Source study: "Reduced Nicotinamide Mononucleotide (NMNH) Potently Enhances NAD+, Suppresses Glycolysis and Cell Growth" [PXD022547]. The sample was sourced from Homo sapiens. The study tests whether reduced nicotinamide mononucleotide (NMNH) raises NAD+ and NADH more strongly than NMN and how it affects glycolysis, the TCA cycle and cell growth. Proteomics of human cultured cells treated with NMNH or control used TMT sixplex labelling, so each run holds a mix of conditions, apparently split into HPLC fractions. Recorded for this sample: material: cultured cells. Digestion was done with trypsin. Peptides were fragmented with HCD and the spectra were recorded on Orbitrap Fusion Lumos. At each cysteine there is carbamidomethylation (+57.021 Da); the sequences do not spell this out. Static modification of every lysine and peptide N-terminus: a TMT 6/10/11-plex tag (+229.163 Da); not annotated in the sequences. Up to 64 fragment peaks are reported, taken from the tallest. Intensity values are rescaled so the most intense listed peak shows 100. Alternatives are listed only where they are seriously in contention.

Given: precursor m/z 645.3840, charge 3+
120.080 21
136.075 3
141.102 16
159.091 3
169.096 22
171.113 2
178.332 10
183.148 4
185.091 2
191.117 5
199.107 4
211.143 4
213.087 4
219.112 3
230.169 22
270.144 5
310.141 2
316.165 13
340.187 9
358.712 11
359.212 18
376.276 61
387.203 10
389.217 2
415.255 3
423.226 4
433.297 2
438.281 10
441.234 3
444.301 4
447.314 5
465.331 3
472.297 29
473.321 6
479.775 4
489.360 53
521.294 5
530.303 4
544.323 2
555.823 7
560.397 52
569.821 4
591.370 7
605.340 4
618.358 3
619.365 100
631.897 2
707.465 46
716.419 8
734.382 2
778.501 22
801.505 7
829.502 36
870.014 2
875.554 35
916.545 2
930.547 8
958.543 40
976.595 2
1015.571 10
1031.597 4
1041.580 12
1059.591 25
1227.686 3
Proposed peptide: EIFPLETPAFAIK - near certain, 99%
Mods: only the fixed ones
Chemical formula: C88[13C]8H150N16[15N]2O23
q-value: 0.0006
Protein: GMP synthase [glutamine-hydrolyzing] (GMPS, P49915)
Organism: Homo sapiens
Neutral mass: 1933.130 Da
Marked peaks:
m/z 619.365: b3
m/z 376.276: y1
m/z 489.360: y2
m/z 560.397: y3
m/z 707.465: y4
m/z 958.543: b6
m/z 829.502: b5
m/z 875.554: y6
m/z 472.297: b2
m/z 1059.591: b7
m/z 230.169: intact tag
m/z 169.096: int(PA)
m/z 778.501: y5
m/z 120.080: F immonium
m/z 359.212: b1
m/z 141.102: int(PA-CO)
m/z 316.165: int(PAF)
m/z 1041.580: b7-H2O
m/z 438.281: y6++
m/z 387.203: int(PAFA)
m/z 340.187: int(PLE)
m/z 716.419: b4
m/z 930.547: a6
m/z 591.370: a3
m/z 801.505: a5
m/z 270.144: int(TPA)
m/z 191.117: int(AF-CO)
m/z 183.148: int(PL-CO)
m/z 1031.597: a7
m/z 444.301: a2
m/z 211.143: int(PL)
m/z 199.107: int(TP)
m/z 1227.686: b9
m/z 219.112: int(AF)
m/z 441.234: int(PLET)
m/z 976.595: y7
m/z 544.323: y8-H2O++
m/z 171.113: int(TP-CO)